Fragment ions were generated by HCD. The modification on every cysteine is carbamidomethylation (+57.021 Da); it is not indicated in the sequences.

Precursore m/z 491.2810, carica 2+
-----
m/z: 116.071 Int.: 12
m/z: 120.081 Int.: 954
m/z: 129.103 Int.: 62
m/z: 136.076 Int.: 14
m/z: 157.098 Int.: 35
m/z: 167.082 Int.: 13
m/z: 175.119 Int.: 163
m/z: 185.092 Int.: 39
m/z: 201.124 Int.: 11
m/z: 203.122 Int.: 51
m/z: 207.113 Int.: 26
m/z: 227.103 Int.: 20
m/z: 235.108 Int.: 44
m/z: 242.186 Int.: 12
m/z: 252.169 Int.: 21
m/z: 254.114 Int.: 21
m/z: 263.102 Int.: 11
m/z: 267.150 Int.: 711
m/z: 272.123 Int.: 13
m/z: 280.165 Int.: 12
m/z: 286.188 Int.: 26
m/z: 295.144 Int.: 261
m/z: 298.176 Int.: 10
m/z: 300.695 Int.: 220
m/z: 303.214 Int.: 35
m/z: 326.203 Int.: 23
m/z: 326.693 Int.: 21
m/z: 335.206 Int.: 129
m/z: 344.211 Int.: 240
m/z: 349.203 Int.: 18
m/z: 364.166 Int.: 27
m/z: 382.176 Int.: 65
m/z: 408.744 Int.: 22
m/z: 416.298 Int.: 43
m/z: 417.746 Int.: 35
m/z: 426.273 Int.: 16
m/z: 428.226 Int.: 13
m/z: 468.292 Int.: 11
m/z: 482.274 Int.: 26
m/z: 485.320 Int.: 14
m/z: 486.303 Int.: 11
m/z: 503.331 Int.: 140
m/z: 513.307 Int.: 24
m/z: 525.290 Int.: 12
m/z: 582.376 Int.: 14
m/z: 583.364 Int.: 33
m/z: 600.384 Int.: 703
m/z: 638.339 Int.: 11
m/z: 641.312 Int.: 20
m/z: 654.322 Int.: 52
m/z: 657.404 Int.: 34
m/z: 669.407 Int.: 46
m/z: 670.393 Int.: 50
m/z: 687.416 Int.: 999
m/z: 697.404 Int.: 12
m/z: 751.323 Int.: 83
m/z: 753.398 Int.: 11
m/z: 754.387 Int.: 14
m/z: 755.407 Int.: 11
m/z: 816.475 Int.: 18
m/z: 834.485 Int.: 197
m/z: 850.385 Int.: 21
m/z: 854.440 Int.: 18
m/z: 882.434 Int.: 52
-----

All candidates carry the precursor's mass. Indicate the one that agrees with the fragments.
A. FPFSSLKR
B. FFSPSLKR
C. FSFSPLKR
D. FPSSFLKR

Answer: B
Count of matched b and y ions: 7 for A, 13 for B, 9 for C and 5 for D.

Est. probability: 99%
What each peak is:
y1 175.119
y2 303.214
y3 416.298
y4 503.331
y4²⁺ 252.169
y5 600.384
y5²⁺ 300.695
y6 687.416
y6²⁺ 344.211
y7 834.485
y7²⁺ 417.746
b2 295.144
b3 382.176
y2-NH3 286.188
y4-H2O 485.320
y4-NH3 486.303
y5-H2O 582.376
y6-H2O 669.407
y6-NH3 670.393
y6-H2O²⁺ 335.206
y7-H2O 816.475
y7-H2O²⁺ 408.744
b3-H2O 364.166
a2 267.150
p-H2O²⁺ 482.274
internal SP-CO 157.098
internal SP-H2O 167.082
internal SP 185.092
internal SL 201.124
internal FS-CO 207.113
internal FS 235.108
internal LK 242.186
internal SPS-H2O 254.114
internal SPS 272.123
internal PSL-H2O 280.165
internal PSL 298.176
internal PSLK 426.273
immonium F 120.081